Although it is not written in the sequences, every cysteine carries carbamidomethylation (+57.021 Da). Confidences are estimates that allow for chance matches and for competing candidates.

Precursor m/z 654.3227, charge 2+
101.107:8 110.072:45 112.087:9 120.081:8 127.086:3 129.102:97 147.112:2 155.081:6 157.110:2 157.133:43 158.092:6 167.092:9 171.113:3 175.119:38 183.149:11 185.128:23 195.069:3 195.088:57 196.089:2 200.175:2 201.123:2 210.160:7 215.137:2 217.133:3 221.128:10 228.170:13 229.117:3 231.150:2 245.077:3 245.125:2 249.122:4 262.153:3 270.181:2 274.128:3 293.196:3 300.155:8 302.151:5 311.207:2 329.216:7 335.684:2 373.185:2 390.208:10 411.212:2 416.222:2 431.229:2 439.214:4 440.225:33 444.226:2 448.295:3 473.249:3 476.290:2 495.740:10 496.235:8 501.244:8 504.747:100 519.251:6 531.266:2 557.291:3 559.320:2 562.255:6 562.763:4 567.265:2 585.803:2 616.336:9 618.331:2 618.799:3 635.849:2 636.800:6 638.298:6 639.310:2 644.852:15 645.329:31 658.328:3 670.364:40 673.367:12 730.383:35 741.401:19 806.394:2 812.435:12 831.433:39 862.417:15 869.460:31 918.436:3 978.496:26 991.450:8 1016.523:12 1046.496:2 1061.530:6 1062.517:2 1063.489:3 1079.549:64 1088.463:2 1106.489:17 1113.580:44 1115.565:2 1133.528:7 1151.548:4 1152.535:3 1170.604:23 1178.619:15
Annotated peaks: 175.119 y1, 262.153 y2, 390.208 y3, 519.251 y4, 440.225 y7++, 504.747 y8++, 562.255 y9++, 618.799 y10++, 185.128 b2, 300.155 b3, 918.436 b8, 1046.496 b9, 1133.528 b10, 567.265 b10++, 157.110 y1-H2O, 158.092 y1-NH3, 245.125 y2-NH3, 373.185 y3-NH3, 501.244 y4-H2O, 658.328 y5-NH3, 862.417 y7-NH3, 991.450 y8-NH3, 495.740 y8-H2O++, 496.235 y8-NH3++, 1106.489 y9-NH3, 157.133 a2, 112.087 immonium R-NH3, 120.081 immonium F
Putative peptide: ALDEGFREQSR, secure, 99%
Mods: none
Molecular formula: C54H86N18O20
Monoisotopic mass: 1306.6266 Da
Error: +3.3 ppm
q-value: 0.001
From protein: Secreted protein (FRAAL0022, Q0RUN4)
Position in protein: 184-194
Taxon: Frankia alni
Residues whose order the peaks leave open: G5-R7
Probably mixed in: KVTFTGGPATATR, 2+, precursor 653.86. Ions: 228.170 b2, 329.216 b3, 476.290 b4, 673.367 y7, 730.383 y8, 831.433 y9, 978.496 y10, 1079.549 y11, 1178.619 y12

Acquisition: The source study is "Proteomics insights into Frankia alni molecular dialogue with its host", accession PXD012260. The sample was sourced from Frankia alni ACN14a. For digestion, trypsin was used. MS instrument: Q Exactive.